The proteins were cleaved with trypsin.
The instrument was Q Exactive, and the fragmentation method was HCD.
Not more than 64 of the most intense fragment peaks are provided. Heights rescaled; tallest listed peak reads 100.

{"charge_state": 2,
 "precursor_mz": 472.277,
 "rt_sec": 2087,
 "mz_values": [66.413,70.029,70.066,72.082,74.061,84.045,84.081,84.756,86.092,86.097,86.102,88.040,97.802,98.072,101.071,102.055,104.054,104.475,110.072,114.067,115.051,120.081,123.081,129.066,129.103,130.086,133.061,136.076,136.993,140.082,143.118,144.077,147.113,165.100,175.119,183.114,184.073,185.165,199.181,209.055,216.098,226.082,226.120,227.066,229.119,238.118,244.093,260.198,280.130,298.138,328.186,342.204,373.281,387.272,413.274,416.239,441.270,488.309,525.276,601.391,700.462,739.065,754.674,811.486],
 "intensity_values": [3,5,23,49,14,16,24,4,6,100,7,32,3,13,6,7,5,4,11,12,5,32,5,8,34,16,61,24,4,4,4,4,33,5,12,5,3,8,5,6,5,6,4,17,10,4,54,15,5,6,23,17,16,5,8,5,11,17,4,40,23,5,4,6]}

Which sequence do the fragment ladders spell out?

The neutral mass calculated from the precursor m/z 472.277 and charge 2+ is 942.539 Da.

y-ion ladder, read starting at the C-terminus, from H2O plus a proton (19.018):
y1 147.113: +128.095 = K
y2 260.198: +113.085 = L/I
y3 373.281: +113.083 = L/I
y4 488.309: +115.028 = D
y5 601.391: +113.082 = L/I
y6 700.462: +99.071 = V
End of the y ladder to MH+: 243.08 = possibly D + Q, or E + N, or G + W

Reading, N- to C-terminus: <243.08>VLDLLK (unresolved stretches are given as masses). Any L could be I.

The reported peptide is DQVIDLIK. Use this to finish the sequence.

DQ accounts for the 243.08 gap (calc. 243.086).
Total: 942.539 Da calculated, 942.539 Da from the precursor.

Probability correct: 0.99
Fragment matches:
y1: 147.113
y2: 260.198
y3: 373.281
y4: 488.309
y5: 601.391
y6: 700.462
b2: 244.093
y1-H2O: 129.103
y1-NH3: 130.086
y7-NH3: 811.486
b2-H2O: 226.082
b2-NH3: 227.066
a1: 88.040
a2: 216.098
internal ID: 229.119
internal VID: 328.186
internal IDL: 342.204
internal VIDL: 441.270
imm V: 72.082
imm Q-NH3: 84.045
imm K-NH3: 84.081
imm L/I: 86.097
imm Q: 101.071